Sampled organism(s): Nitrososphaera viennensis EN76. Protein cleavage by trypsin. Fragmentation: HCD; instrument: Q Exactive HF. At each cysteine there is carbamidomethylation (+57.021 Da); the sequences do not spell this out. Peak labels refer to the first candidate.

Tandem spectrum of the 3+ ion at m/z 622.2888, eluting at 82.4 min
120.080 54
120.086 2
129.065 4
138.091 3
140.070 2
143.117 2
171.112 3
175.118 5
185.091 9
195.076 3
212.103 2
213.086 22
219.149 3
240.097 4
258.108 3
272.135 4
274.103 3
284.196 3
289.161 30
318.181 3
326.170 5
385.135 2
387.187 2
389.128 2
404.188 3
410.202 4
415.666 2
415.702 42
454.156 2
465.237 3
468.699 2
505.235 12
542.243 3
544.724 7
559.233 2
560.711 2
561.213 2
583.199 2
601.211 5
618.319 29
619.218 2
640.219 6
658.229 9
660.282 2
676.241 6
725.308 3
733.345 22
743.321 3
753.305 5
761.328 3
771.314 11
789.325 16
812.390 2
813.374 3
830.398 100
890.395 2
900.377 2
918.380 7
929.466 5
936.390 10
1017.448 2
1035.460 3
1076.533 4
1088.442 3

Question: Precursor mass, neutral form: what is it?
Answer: That works out to 1863.845 Da: (m/z − 1.00728) × 3.

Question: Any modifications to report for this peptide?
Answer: Yes, the peptide bears deamidation on N5.

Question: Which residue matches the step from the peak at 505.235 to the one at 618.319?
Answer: The gap equals 113.084 and corresponds to leucine or isoleucine (L/I), which has a residue mass of 113.084.

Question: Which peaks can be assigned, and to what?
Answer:
* 830.398 = y7
* 120.080 = immonium F
* 415.702 = y7²⁺
* 289.161 = y2
* 618.319 = y5
* 733.345 = y6
* 213.086 = b2-H2O
* 789.325 = b8
* 505.235 = y4
* 771.314 = b8-H2O
* 936.390 = b9
* 658.229 = b7-H2O
* 918.380 = b9-H2O
* 676.241 = b7
* 601.211 = b6-H2O
* 175.118 = y1
* 929.466 = y8
* 326.170 = internal PDI
* 1076.533 = y9
* 272.135 = y2-NH3
* 813.374 = y7-NH3
* 542.243 = internal PDITD
* 171.112 = internal GI
* 465.237 = y8²⁺
* 404.188 = y3
* 761.328 = a8
* 1035.460 = b10
* 318.181 = internal GIF
* 274.103 = internal TGD
* 387.187 = internal N[+0.9840]TGI
* 619.218 = b6
* 385.135 = b4-H2O
* 812.390 = y7-H2O
* 1017.448 = b10-H2O
* 143.117 = internal GI-CO
* 389.128 = internal TGDN[+0.9840]

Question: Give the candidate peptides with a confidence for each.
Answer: ETGDN[+0.9840]TGIFVPDITDNR
Confidence: 0.95

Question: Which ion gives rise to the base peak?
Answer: m/z: 830.398 | Ion: y7 | Description: the last 7 residues (PDITDNR), charge 1+

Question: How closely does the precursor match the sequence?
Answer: Calc. m/z 622.2902, error -2.2 ppm.